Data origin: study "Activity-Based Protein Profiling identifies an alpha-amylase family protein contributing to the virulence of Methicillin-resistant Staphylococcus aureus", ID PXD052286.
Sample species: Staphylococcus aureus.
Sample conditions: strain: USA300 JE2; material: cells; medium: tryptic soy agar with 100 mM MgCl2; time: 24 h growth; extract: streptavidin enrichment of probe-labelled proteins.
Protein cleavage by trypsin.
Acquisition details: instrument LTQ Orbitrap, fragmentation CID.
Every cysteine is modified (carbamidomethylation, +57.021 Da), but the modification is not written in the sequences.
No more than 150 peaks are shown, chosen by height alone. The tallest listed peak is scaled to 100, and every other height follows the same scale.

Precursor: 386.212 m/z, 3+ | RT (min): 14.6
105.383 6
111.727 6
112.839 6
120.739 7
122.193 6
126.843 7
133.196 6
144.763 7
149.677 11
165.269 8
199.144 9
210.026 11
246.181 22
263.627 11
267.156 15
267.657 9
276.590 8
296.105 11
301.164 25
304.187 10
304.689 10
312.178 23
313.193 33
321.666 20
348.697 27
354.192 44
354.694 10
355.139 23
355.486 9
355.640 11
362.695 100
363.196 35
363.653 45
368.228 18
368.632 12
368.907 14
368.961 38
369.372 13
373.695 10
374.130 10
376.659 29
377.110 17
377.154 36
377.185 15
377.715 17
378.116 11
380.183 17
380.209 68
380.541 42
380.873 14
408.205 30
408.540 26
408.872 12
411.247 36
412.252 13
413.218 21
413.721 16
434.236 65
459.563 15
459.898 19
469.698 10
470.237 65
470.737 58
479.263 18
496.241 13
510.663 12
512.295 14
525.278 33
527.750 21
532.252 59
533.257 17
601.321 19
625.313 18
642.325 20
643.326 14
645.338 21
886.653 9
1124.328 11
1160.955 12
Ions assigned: [(380.209, "parent-H2O+++"), (532.252, "b4"), (380.541, "parent-H2O+++ M+1"), (411.247, "y3"), (313.193, "y5++"), (312.178, "y2"), (645.338, "b5"), (533.257, "b4 M+1"), (380.873, "parent-H2O+++ M+2"), (512.295, "y4"), (412.252, "y3 M+1"), (304.187, "y5-H2O++"), (373.695, "b6++")]
Proposed sequence: RYPDLTVHR
Reliability: very likely
Modifications: none | Elemental formula: C51H81N17O14 | Calculated monoisotopic mass: 1155.6149 Da | Share of listed intensity explained: 22% | Measured neutral mass: 1155.614 Da | Stretches of unproven order: R1-D4, H8-R9